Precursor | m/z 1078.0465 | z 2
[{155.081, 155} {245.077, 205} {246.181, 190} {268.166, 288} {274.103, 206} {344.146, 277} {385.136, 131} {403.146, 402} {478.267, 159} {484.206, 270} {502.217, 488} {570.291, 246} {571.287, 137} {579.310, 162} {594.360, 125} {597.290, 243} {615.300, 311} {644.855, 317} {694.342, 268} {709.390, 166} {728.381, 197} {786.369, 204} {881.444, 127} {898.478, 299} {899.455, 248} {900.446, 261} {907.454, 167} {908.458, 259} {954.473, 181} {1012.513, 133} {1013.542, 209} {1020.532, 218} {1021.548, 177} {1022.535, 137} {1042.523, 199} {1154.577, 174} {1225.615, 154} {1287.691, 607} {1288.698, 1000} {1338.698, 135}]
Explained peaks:
ion	m/z
y_21²⁺	1042.523
y_10	1154.577
y_17²⁺	907.454
y_11	1225.615
y_12	1338.698
Ranked matches: {"AAGAAMATTALASLGVFEEAFR": 0.90}
Monoisotopic mass: 2154.0779 Da
Mass error: +0.2 ppm
Matched intensity: 8%
Backbone bonds with an ion: 5 of 21
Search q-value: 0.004
From protein: ESX-5 secretion system protein EccA5 (eccA5, P9WPI1)
Residues: 183-204
Measured neutral mass: 2154.078 Da
Residues whose order the peaks leave open: A2-A5, M6-A10, S13-R22

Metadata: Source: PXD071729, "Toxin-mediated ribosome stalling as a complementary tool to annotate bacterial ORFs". The sample derives from Mycobacterium tuberculosis H37Rv. The digesting enzyme was trypsin. Measurements were performed with Orbitrap Eclipse as the instrument.